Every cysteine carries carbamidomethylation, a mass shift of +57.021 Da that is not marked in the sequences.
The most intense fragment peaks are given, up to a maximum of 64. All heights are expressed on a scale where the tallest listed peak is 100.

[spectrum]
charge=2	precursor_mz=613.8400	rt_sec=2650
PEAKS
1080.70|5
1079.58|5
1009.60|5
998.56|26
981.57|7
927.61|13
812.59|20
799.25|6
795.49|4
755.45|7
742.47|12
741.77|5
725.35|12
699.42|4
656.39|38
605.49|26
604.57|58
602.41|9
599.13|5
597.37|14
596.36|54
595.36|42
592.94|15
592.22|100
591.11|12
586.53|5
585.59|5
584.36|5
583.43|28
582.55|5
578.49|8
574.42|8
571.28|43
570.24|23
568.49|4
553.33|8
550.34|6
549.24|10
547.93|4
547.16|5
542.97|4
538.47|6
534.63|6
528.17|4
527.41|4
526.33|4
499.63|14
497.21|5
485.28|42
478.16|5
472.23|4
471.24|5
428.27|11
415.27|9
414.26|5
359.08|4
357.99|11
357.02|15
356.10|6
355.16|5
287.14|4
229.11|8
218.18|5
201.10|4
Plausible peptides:
1. VEADGVK(+43.01)GPIAK 90%
Calculated monoisotopic mass: 1225.6667 Da
Precursor mass error: -1.0 ppm
Intensity explained: 39%
Bond coverage: 9 of 11
Protein: Aspartate--tRNA(Asp/Asn) ligase (aspS, O32038)
Residues: 361-372
Order taken from the database: V1-E2, P9-I10
Ion assignments:
218.18  y2
428.27  y4
485.28  y5
656.39  y6
755.45  y7
812.59  y8
927.61  y9
998.56  y10
229.11  b2
415.27  b4
472.23  b5
571.28  b6
742.47  b7
799.25  b8
1009.60  b10
1080.70  b11
795.49  y8-NH3
553.33  b6-H2O
725.35  b7-NH3
604.57  precursor-H2O++

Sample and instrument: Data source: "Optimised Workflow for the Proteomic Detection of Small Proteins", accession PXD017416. The sample analysed here came from Bacillus subtilis subsp. subtilis str. 168. The sample: strain: 168 trp+; material: cells; extract: Lys-C digest; method: LTQ Orbitrap Elite, CID. Ions fragmented via CID. The fragment scans are low resolution (about ±0.5 m/z).